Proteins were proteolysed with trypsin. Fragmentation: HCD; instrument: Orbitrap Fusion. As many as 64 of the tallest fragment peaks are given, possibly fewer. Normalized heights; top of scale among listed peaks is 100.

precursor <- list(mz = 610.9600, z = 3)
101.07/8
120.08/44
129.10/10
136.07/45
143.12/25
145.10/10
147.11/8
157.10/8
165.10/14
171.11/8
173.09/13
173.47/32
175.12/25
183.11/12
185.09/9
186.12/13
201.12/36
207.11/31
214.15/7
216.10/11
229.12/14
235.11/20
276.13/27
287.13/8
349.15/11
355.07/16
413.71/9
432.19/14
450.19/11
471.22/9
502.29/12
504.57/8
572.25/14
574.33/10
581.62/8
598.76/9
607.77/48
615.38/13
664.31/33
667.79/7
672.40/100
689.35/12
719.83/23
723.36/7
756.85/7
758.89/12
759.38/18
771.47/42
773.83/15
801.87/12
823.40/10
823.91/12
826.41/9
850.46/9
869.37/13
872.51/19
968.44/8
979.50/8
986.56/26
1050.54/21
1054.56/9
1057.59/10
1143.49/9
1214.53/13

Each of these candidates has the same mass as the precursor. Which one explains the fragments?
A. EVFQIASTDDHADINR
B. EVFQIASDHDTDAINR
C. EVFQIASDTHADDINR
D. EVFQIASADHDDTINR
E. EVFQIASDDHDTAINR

Candidate E.

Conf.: 0.99
Marked peaks:
101.07	immonium Q
120.08	immonium F
175.12	y(1)
201.12	a(2)
229.12	b(2)
413.71	y(7) 2+
471.22	y(8) 2+
572.25	y(10) 2+
574.33	y(5)
598.76	y(11)-H2O 2+
607.77	y(11) 2+
664.31	y(12) 2+
689.35	y(6)
719.83	y(13)-NH3 2+
801.87	y(14) 2+
826.41	y(7)
1143.49	y(10)
1214.53	y(11)